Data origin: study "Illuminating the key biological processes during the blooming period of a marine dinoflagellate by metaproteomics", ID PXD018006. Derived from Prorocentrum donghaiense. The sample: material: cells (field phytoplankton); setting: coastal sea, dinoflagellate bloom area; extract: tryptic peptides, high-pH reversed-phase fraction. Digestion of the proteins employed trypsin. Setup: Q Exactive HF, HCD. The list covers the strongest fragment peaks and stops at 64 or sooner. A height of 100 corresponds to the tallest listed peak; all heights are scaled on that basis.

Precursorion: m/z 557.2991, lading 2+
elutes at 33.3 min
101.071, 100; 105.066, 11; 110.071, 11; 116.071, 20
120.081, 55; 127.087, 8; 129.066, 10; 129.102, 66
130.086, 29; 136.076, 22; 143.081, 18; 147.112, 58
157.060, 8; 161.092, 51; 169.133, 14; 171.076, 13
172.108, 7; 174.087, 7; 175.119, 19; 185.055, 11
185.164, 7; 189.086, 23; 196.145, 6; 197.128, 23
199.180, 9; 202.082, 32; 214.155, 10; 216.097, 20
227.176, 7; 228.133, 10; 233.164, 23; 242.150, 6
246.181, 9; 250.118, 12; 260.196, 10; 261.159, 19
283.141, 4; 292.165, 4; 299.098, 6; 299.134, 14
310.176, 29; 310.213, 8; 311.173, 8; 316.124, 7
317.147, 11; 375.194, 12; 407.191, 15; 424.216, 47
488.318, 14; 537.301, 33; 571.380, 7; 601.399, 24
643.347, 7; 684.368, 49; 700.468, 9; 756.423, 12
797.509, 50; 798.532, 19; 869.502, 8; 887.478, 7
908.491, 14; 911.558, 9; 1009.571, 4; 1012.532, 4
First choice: TSQLFINYK
Conf.: 0.99
Modifications: none
Molecular formula: C52H80N12O15
Calculated monoisotopic mass: 1112.5866 Da
Precursor mass error: -2.7 ppm
Bond coverage: 8 of 8
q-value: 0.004
Neutral mass: 1112.584 Da
Peak labels: 101.071 -> Q immonium, 120.081 -> F immonium, 129.102 -> y1-H2O, 130.086 -> y1-NH3, 136.076 -> Y immonium, 147.112 -> y1, 161.092 -> a2, 171.076 -> b2-H2O, 189.086 -> b2, 292.165 -> y2-H2O, 299.134 -> b3-H2O, 310.176 -> y2, 317.147 -> b3, 407.191 -> y3-NH3, 424.216 -> y3, 537.301 -> y4, 684.368 -> y5, 908.491 -> y7-NH3, 1012.532 -> y8